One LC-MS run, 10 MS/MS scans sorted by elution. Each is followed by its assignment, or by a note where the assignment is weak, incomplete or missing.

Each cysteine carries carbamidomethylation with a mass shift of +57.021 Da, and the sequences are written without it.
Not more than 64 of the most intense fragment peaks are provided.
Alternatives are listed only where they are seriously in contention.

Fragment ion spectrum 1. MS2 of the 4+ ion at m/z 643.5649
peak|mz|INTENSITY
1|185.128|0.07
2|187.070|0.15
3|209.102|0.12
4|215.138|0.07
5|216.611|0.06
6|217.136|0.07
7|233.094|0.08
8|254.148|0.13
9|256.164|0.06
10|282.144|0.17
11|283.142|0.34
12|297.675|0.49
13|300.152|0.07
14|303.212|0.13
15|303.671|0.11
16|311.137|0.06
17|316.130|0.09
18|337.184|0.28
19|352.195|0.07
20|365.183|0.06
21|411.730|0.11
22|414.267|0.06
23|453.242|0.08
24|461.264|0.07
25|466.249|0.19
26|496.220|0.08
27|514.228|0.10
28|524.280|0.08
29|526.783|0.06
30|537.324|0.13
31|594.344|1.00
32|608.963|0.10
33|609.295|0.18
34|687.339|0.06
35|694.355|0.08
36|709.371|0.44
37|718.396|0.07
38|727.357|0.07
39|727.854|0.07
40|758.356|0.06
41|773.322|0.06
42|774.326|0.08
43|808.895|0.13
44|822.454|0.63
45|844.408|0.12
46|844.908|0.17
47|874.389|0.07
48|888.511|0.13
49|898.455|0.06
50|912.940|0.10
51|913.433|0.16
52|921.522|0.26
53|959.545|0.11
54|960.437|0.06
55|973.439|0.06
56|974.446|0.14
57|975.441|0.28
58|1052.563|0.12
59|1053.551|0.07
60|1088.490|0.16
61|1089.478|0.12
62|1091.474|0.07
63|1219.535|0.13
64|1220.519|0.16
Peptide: EGLMTTIHAYTGDQMVLDGPHRK as its M+1 isotope
Confidence in the match: probable
Intensity explained: 59%
From protein: Glyceraldehyde-3-phosphate dehydrogenase (gapC, Q8DVV3)
Measured neutral mass: 2570.230 Da (M+1 peak)
Order not shown by the fragments: E1-G2, M4-I7, T11-Q14, P20-H21, R22-K23
Labelled peaks:
187.070 b2
209.102 internal HA
215.138 internal TI
233.094 internal MT
282.144 b3-H2O
297.675 y5++
300.152 b3
303.212 y2
352.195 internal TIH
411.730 y7++
453.242 internal TTIH
461.264 y8++
514.228 b5-H2O
526.783 y9++
537.324 y4
594.344 y5
608.963 y16+++
609.295 y16+++ isotope
709.371 y6
727.357 y13++
727.854 y13++ isotope
808.895 y14++
822.454 y7
844.408 y15++
844.908 y15++ isotope
912.940 y16++
913.433 y16++ isotope
921.522 y8
1052.563 y9

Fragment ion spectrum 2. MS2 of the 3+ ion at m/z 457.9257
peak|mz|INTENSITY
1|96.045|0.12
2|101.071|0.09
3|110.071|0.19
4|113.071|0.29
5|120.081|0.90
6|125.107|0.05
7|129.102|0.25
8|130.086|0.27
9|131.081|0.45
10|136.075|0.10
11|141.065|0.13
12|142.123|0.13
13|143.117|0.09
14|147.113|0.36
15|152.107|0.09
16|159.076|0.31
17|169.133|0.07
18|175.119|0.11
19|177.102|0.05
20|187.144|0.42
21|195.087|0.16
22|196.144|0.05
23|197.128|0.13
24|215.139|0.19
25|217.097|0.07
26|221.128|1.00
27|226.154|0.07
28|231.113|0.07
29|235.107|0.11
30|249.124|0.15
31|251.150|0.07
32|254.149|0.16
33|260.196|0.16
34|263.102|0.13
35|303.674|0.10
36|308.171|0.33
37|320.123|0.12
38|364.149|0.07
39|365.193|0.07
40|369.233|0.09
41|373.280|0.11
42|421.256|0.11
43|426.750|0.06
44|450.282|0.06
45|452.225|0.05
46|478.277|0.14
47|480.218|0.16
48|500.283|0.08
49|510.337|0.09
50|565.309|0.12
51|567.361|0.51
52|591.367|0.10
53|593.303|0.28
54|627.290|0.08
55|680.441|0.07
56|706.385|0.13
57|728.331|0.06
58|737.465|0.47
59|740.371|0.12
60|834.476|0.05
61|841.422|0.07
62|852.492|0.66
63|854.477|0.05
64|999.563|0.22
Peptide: GTLTFN[+0.9840]GIGHIIK
Confidence in the match: secure
Intensity explained: 75%
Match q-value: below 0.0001
From protein: Fe-S cluster assembly protein SufD (sufD, A0AAX1K0Z8)
Measured neutral mass: 1370.755 Da
Order not shown by the fragments: G1-T2, L3-T4
Labelled peaks:
110.071 immonium H
120.081 immonium F
129.102 y1-H2O
130.086 y1-NH3
131.081 a2
141.065 b2-H2O
147.113 y1
159.076 b2
187.144 y3++
195.087 internal GH
197.128 internal TL-H2O
215.139 internal TL
221.128 internal TF-CO
231.113 internal TF-H2O
235.107 internal FN[+0.9840]-CO
249.124 internal TF
251.150 internal HI
254.149 b3-H2O
260.196 y2
263.102 internal FN[+0.9840]
308.171 internal IGH
320.123 internal FN[+0.9840]G
364.149 internal TFN[+0.9840]
365.193 internal GIGH
369.233 y7++
373.280 y3
421.256 internal IGHI
426.750 y8++
500.283 y9++
510.337 y4
567.361 y5
680.441 y6
737.465 y7
852.492 y8
999.563 y9

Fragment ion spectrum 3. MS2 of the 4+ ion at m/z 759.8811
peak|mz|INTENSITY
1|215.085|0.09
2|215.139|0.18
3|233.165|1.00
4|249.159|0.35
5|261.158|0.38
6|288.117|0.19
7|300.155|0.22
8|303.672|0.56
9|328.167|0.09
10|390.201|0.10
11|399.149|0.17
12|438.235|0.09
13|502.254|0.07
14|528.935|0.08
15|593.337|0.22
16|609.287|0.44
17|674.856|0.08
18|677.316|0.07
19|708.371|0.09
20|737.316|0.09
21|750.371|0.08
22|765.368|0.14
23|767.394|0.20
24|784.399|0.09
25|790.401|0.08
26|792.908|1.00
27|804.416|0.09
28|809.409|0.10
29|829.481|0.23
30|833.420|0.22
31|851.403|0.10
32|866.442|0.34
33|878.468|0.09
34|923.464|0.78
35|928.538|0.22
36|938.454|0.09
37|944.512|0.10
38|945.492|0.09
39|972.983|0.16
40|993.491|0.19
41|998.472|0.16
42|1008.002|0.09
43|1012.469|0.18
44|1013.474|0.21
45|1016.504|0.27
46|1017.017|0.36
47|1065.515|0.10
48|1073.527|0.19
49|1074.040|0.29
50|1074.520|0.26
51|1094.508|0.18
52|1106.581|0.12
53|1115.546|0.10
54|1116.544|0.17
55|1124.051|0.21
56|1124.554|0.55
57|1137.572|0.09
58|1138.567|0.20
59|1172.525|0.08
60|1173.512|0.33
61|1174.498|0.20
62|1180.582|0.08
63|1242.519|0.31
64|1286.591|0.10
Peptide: NSELKPFYDIYPEKFNNKTN[+0.9840]GITFR
Confidence in the match: uncertain
Measured neutral mass: 3035.495 Da
Labelled peaks:
593.337 y5
677.316 b11-NH3++
708.371 y6
809.409 y7
993.491 b16++
1094.508 b9

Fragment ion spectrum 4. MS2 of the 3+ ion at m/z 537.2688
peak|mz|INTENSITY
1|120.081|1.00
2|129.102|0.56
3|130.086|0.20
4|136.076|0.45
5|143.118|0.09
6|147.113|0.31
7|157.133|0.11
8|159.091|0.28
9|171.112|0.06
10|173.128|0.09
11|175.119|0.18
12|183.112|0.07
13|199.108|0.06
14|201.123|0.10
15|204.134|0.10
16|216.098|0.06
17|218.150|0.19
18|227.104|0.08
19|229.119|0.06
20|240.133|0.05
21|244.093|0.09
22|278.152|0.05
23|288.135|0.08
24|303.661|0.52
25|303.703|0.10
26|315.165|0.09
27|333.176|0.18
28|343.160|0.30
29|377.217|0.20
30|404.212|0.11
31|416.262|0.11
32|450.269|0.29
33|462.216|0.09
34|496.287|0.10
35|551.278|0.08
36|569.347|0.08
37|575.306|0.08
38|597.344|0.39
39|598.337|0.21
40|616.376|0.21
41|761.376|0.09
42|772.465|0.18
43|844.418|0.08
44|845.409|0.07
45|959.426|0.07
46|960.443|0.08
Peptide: NEVIYQTWLEDAK as its M+1 isotope
Confidence in the match: secure
Intensity explained: 40%
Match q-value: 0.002
From protein: Gfo/Idh/MocA family oxidoreductase (IGS65_001655, A0AAX1K433)
Measured neutral mass: 1608.785 Da (M+1 peak)
Order not shown by the fragments: N1-E2, I4-T7
Labelled peaks:
129.102 y1-H2O
130.086 y1-NH3
136.076 immonium Y
147.113 y1
159.091 immonium W
201.123 y2-NH3
216.098 a2
218.150 y2
244.093 b2
315.165 a3
333.176 y3
343.160 b3
462.216 y4
575.306 y5
761.376 y6
844.418 y7-H2O
845.409 y7-NH3

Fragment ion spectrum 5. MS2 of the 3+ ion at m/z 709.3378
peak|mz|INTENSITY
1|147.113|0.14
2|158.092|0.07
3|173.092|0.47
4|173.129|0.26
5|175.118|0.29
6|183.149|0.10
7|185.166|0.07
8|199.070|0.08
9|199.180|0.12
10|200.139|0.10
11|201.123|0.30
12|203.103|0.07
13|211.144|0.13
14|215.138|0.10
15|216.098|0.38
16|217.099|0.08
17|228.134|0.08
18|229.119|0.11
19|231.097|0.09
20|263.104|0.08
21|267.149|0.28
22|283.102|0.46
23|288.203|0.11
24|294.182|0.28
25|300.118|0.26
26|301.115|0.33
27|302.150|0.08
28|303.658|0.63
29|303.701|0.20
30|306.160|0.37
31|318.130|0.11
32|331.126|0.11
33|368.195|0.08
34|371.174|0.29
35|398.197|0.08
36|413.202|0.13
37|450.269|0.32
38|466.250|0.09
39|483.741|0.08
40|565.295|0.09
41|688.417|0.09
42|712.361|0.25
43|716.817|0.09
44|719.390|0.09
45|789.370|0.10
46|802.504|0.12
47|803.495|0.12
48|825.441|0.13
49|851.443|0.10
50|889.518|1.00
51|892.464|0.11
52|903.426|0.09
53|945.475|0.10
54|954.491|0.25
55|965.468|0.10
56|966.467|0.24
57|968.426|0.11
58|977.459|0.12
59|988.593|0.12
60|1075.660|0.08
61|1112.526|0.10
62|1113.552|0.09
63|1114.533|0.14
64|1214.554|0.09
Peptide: TAFFDAN[+0.9840]M[+15.9949]KQEIFDGVFK as its M+1 isotope
Confidence in the match: favoured
Alternatives: TAFFDANM[+15.9949]KQ[+0.9840]EIFDGVFK as its M+1 isotope (outside chance)
From protein: CRISPR-associated endonuclease Cas9 (cas9, Q8DTE3)
Measured neutral mass: 2124.992 Da (M+1 peak)
Labelled peaks, assuming the first:
147.113 y1
173.092 b2
294.182 y2
302.150 b3-H2O
450.269 y4
565.295 y5
712.361 y6
825.441 y7
903.426 y15++
954.491 y8
968.426 y16-NH3++

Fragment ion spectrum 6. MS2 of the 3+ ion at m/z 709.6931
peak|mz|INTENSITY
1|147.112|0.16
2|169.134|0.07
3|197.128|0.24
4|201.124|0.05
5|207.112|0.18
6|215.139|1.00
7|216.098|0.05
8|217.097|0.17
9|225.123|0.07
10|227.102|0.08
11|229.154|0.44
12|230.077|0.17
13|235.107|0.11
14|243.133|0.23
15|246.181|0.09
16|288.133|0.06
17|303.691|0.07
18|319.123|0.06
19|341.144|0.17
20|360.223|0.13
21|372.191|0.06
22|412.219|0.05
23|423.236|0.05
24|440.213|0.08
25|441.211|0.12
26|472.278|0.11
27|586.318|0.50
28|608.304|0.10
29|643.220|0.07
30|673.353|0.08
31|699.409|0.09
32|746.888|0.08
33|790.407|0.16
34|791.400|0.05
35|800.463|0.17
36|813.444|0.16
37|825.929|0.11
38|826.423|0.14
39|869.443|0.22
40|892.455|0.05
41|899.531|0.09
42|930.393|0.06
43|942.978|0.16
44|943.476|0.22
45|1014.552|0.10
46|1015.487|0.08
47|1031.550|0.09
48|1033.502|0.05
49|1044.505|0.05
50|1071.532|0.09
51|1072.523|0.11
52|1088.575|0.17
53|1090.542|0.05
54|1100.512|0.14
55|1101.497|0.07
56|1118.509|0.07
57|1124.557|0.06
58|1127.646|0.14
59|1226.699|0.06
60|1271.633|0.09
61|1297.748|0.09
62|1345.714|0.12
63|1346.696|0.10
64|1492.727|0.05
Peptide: no confident match
Measured neutral mass: 2126.057 Da

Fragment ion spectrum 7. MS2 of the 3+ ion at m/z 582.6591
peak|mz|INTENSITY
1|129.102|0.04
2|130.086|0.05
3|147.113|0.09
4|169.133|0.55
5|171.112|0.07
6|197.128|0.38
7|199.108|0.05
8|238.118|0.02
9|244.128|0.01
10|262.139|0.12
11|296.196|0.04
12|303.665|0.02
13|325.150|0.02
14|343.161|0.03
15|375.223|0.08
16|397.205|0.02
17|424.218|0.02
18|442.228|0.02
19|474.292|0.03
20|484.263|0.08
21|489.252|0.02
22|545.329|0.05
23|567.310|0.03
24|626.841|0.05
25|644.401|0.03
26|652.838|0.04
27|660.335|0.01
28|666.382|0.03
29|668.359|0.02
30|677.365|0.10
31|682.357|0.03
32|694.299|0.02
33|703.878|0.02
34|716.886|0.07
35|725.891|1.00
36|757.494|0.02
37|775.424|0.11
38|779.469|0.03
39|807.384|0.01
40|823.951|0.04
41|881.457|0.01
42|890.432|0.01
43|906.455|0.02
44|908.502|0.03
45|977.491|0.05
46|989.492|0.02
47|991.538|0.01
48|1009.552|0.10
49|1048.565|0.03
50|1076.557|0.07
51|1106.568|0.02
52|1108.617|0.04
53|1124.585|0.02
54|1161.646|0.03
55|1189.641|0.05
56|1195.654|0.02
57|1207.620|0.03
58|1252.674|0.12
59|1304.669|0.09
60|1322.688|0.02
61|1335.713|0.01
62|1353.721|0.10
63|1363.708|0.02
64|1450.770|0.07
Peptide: no reliable match
Measured neutral mass: 1744.955 Da

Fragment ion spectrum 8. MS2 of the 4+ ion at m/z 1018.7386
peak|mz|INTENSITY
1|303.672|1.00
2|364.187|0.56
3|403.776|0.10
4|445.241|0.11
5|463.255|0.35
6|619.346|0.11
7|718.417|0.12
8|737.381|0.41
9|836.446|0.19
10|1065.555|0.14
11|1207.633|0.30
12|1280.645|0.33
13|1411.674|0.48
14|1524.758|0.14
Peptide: SYLVVGVYEDPNAGTATYGTTSGGNAIMTNTQVASEFGVK as its M+2 isotope
Confidence in the match: favoured
Alternatives: SYLVVGVYEDPN[+0.9840]AGTATYGTTSGGNAIMTNTQVASEFGVK as its M+1 isotope (outside chance); SYLVVGVYEDPNAGTATYGTTSGGN[+0.9840]AIMTNTQVASEFGVK as its M+1 isotope (outside chance)
The extra dalton could be deamidation or an isotope peak.
From protein: ABC transporter permease (IGS65_003815, A0AAX1K4F8)
Measured neutral mass: 4070.925 Da (M+2 peak)
Labelled peaks, assuming the first:
364.187 b3
445.241 b4-H2O
463.255 b4
619.346 b6
718.417 b7
737.381 y7
836.446 y8
1065.555 y10
1280.645 y12
1411.674 y13
1524.758 y14

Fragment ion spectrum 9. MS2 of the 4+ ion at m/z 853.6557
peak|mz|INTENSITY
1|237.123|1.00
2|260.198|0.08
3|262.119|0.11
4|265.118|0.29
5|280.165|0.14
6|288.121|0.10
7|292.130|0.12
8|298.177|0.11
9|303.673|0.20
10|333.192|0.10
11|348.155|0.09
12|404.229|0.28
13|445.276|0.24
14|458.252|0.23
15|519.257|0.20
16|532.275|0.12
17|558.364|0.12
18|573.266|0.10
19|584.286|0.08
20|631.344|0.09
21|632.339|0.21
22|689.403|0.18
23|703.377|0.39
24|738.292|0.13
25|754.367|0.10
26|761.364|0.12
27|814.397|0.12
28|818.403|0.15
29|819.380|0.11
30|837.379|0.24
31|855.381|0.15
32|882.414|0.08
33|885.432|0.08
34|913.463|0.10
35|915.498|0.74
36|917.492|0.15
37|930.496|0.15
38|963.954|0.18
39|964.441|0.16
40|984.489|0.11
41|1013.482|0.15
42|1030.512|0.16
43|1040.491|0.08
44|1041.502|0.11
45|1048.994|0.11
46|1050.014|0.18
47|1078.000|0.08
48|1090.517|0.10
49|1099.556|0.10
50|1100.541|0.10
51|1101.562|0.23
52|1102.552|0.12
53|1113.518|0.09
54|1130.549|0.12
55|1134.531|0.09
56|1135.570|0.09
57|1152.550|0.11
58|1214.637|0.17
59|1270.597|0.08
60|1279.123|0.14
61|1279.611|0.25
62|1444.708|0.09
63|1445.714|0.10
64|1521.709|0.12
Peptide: TYTEGFGVPSLYAVYQNPTGNAENIALDWAK and a sodium ion in place of a proton (+21.982 Da), position not fixed by the fragments
Confidence in the match: uncertain
Measured neutral mass: 3410.594 Da
Labelled peaks:
237.123 a2
262.119 internal GFG
265.118 b2
280.165 internal PSL-H2O
288.121 internal TEG
292.130 internal YQ
298.177 internal PSL
348.155 b3-H2O
404.229 y3
519.257 y4
532.275 internal PSLYA
631.344 internal PSLYAV
632.339 y5
703.377 y6
761.364 y14++
818.403 y15++
837.379 b8-H2O
855.381 b8
882.414 y16++
913.463 y8-NH3
930.496 y8
963.954 y17++
1013.482 y18++
1040.491 y19-NH3++
1048.994 y19++
1130.549 y20++
1134.531 b11-H2O
1152.550 b11
1270.597 y23-NH3++
1279.123 y23++
1521.709 y14

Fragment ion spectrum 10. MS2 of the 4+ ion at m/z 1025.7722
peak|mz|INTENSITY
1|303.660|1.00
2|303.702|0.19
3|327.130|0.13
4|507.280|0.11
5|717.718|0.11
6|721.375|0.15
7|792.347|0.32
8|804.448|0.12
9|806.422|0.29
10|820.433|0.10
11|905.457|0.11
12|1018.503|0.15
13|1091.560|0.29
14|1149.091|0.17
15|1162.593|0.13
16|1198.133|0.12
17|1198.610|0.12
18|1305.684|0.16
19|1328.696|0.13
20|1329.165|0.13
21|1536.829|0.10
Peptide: TDGQYQVIIGPGDVNFVYDEIIKQ[+0.9840]TGLTEVSTDDLKK
Confidence in the match: outside chance
Alternatives: TDGQYQVIIGPGDVNFVYDEIIKQTGLTEVSTDDLKK as its M+1 isotope (outside chance); TDGQYQVIIGPGDVN[+0.9840]FVYDEIIKQTGLTEVSTDDLKK (outside chance)
Measured neutral mass: 4099.060 Da
Labelled peaks, assuming the first:
327.130 internal GPGD
792.347 b7
806.422 y7
1018.503 b9
1149.091 y20++
1198.610 y21++
1305.684 y12
1329.165 y23++

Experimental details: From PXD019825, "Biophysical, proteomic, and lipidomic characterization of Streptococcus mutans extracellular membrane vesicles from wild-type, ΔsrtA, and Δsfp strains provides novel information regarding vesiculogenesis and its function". The sample analysed here came from Streptococcus mutans serotype C. Digestion of the proteins employed trypsin. The instrument was Q Exactive HF.